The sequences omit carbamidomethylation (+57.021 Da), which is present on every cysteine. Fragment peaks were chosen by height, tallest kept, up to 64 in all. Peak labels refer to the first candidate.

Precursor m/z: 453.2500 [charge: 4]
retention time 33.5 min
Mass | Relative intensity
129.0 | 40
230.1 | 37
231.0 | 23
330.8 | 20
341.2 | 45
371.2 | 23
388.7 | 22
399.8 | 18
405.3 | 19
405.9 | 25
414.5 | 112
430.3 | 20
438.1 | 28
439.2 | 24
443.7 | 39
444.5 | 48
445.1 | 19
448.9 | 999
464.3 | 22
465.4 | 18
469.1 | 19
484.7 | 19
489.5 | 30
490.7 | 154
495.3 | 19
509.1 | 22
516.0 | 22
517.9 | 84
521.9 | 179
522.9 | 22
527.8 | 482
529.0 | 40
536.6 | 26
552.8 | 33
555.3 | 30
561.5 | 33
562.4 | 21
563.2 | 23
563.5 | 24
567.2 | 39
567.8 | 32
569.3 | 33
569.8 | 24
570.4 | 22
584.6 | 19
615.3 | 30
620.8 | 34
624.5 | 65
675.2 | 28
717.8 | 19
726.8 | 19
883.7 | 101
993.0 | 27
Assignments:
230.1: b(2)
341.2: y(3)
414.5: b(12)+++
448.9: precursor-H2O++++
464.3: b(4)
490.7: b(14)+++
517.9: y(10)++
521.9: y(15)-H2O+++
527.8: y(15)+++
552.8: b(11)++
563.5: b(5)
567.2: y(11)++
569.3: y(5)
624.5: y(12)++
Candidate: TKPHVNVGTIGHIDHGK, 0.99
Matched intensity: 68%
Backbone bonds with an ion: 8 of 16
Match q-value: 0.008
Protein match: Elongation factor Tu (tuf, A0A975BGK9)
Protein's organism: Desulfonema magnum

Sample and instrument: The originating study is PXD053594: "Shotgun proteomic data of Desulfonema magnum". Taxon: Desulfonema magnum str. Montpellier. Sample details: material: cells; medium: benzoate; extract: whole-cell lysate, in-solution tryptic digest (shotgun). The peptides come from proteins digested with trypsin. Instrument = Bruker Daltonics amaZon series. Low-resolution MS/MS; allow 0.5 m/z on fragment masses.